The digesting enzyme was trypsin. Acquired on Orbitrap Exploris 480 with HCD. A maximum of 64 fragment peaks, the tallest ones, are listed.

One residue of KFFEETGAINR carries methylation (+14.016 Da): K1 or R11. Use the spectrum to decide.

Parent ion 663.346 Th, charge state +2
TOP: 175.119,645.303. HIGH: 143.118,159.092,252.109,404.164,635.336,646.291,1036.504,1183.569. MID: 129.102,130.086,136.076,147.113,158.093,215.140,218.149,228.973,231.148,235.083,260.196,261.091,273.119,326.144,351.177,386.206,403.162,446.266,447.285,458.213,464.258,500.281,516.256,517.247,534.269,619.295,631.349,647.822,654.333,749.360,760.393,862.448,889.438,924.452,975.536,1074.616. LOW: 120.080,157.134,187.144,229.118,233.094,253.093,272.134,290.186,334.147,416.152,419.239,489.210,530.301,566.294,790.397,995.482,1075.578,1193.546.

K1 bears the modification, and the peptide is K[Methyl]FFEETGAINR. Localization to K1 is in line with y1 at 175.119, y9 at 1036.504 and y10 at 1183.569; localization to R11 is not.

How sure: 90%
Fragment assignments:
| m/z | ion |
|---|---|
| 120.080 | imm F |
| 158.093 | y1-NH3 |
| 175.119 | y1 |
| 272.134 | y2-NH3 |
| 290.186 | b2 |
| 419.239 | b3-H2O |
| 530.301 | y5 |
| 566.294 | b4 |
| 631.349 | y6 |
| 654.333 | prec-H2O++ |
| 760.393 | y7 |
| 889.438 | y8 |
| 924.452 | b8 |
| 1036.504 | y9 |
| 1183.569 | y10 |